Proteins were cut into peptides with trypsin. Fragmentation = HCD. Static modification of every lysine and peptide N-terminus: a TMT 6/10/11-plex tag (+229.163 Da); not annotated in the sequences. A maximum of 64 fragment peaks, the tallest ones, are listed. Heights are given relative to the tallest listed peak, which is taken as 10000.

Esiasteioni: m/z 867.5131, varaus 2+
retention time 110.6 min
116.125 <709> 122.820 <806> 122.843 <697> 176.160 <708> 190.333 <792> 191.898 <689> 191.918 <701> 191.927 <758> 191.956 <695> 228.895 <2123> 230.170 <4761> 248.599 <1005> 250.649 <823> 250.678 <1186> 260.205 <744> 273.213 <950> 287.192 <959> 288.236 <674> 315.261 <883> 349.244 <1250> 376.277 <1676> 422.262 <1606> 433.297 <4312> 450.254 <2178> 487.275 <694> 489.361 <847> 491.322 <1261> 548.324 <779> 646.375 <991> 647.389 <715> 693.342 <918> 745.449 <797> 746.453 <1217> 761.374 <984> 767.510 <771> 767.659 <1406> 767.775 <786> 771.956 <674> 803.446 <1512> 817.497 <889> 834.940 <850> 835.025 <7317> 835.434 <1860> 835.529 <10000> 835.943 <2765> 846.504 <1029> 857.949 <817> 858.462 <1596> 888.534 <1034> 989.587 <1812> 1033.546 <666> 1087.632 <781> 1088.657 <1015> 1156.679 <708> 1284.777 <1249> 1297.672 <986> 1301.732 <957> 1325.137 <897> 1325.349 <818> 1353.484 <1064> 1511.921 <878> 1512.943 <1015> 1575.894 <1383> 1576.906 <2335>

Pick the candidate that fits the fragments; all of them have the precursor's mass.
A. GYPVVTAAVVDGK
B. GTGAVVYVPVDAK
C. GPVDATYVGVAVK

Which one? A, GYPVVTAAVVDGK. Matching the b and y ions to the spectrum gives 17 for A, 2 for B and 2 for C.

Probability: 0.99
Ion assignments:
  230.170 cleaved tag
  287.192 b1
  376.277 y1
  422.262 a2
  433.297 y2
  450.254 b2
  548.324 y3
  646.375 b4
  647.389 y4
  745.449 b5
  746.453 y5
  817.497 y6
  846.504 b6
  888.534 y7
  989.587 y8
  1087.632 b9
  1088.657 y9
  1284.777 y11
  1301.732 b11